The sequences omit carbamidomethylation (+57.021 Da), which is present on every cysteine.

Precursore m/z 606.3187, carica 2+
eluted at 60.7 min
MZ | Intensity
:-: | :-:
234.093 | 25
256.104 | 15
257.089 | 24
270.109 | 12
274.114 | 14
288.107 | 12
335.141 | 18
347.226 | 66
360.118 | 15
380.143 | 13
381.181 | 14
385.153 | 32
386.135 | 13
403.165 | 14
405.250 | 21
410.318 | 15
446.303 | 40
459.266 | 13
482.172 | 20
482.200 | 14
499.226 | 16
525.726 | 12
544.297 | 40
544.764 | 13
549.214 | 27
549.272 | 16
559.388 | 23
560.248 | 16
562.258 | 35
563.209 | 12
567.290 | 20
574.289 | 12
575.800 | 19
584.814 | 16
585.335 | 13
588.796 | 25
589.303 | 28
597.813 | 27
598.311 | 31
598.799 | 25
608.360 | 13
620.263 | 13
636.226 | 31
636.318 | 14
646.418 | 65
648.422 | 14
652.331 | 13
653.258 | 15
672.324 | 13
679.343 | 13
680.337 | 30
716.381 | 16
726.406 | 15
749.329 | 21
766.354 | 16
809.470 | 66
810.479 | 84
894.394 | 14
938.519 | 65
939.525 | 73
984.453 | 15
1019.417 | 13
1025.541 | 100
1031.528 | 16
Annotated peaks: b(2)-H2O 256.104; b(2) 274.114; y(3) 347.226; b(3)-H2O 385.153; b(3) 403.165; y(7)^2+ 405.250; y(4) 446.303; y(5) 559.388; parent-NH3^2+ 597.813; parent-NH3^2+ isotope 598.311; y(6) 646.418; b(5) 653.258; b(6) 766.354; y(7) 809.470; y(8) 938.519; y(8) isotope 939.525; y(9) 1025.541
Possible sequences:
1. WSEYSLVISK: firm, 99%
PTMs: none
Formula: C57H86N12O17
Theoretical neutral mass: 1210.6234 Da
Intensity explained: 43%
Bonds covered: 7 of 9
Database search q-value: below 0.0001
Precursor neutral mass: 1210.623 Da

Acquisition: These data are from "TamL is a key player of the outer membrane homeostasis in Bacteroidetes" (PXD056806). Sample source (organism): Flavobacterium johnsoniae. Sample details: medium: CYE medium. Peptides were produced with trypsin as the protease. Instrument: timsTOF Pro.